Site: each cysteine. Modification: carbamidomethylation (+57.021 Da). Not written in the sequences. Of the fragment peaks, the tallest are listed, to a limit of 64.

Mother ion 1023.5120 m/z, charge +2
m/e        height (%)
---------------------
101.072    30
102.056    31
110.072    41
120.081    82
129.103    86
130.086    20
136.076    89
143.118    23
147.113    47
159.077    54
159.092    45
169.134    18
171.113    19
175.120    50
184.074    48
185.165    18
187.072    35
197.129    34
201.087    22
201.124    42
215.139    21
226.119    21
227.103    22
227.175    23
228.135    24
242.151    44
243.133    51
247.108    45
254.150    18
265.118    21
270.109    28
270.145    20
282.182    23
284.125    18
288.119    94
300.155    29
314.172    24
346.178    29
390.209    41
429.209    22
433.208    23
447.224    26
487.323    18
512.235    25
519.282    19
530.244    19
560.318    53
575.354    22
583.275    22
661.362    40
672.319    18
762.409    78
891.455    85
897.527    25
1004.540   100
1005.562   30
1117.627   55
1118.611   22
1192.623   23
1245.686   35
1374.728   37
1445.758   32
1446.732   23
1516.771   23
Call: TGELEAAEQLLETTGINTR, probability 90%
Mods: none | Theoretical neutral mass: 2045.0277 Da | Mass error: -8.9 ppm | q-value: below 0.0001 | Organism: Neurospora crassa | Residues the ladder does not order: T1-G2, L4-E5, G15-I16, N17-T18
Peak labels: 175.120 y1 | 390.209 y3 | 560.318 y5 | 661.362 y6 | 762.409 y7 | 891.455 y8 | 1004.540 y9 | 1117.627 y10 | 1245.686 y11 | 1374.728 y12 | 1445.758 y13 | 159.077 b2 | 288.119 b3 | 530.244 b5 | 672.319 b7 | 270.109 b3-H2O | 512.235 b5-H2O | 583.275 b6-H2O | 300.155 GEL internal | 314.172 LEA internal | 101.072 imm(Q) | 102.056 imm(E)

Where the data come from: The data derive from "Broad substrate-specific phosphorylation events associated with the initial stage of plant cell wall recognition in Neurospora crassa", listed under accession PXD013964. Origin (species): Neurospora crassa. The sample: strain: FGSC 2489; genotype: wild type; medium: Vogel's salts, pre-grown on 2% sucrose; treatment: D-galacturonic acid + L-rhamnose; dose: 1 mM each; time: 2 minute. Protein cleavage by trypsin. Acquisition instrument: Q Exactive.